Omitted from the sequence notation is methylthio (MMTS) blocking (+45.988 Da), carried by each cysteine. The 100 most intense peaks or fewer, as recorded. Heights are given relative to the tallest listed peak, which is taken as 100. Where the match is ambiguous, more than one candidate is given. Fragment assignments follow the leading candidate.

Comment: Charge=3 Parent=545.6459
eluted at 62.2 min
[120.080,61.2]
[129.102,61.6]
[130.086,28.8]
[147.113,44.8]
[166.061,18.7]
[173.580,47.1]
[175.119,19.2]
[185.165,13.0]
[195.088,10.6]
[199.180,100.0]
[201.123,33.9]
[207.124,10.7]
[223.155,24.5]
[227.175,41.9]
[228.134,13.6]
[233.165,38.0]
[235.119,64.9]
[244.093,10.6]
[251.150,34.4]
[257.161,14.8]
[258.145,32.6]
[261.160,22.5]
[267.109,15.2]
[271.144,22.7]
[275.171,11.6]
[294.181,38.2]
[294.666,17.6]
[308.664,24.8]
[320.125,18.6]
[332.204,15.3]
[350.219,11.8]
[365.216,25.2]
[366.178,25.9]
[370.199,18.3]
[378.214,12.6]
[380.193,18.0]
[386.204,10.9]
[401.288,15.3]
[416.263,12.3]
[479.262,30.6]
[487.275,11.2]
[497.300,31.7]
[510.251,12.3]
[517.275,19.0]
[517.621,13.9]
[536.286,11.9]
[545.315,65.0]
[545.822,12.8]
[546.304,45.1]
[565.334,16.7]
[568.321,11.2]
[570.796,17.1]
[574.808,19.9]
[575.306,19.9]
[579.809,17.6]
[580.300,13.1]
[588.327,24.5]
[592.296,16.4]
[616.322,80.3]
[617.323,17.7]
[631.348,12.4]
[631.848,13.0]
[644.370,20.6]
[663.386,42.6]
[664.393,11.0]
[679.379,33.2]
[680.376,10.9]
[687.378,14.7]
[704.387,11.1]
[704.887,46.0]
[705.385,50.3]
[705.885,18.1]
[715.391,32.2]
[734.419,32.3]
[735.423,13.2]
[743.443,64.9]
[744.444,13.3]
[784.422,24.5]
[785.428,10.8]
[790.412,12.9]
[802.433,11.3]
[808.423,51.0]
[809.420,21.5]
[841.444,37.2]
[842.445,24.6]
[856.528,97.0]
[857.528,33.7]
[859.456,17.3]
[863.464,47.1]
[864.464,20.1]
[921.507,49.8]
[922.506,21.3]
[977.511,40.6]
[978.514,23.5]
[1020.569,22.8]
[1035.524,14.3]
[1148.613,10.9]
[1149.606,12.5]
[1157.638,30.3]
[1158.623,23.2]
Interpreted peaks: none
Proposed sequence: no confident match
Observed mass: 1633.916 Da

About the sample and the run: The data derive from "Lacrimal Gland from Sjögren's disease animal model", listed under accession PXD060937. Organism of origin: Mus musculus. The study compares the lacrimal gland proteome of a mouse model of Sjögren's disease and aqueous-deficient dry eye with wild-type control mice. Lacrimal glands from 38-week-old male NOD-derived NOR/LtJ mice and age- and sex-matched BALB/c controls were analysed by label-free quantitative proteomics. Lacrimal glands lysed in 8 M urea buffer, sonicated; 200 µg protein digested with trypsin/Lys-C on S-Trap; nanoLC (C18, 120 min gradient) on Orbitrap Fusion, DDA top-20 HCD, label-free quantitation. Recorded for this sample: material: lacrimal gland; strain: BALB/c; health: healthy control; time: 38 weeks of age; extract: urea lysate, S-Trap tryptic digest. Proteins were cut into peptides with trypsin. Spectra from Orbitrap Fusion ETD, fragmentation method HCD.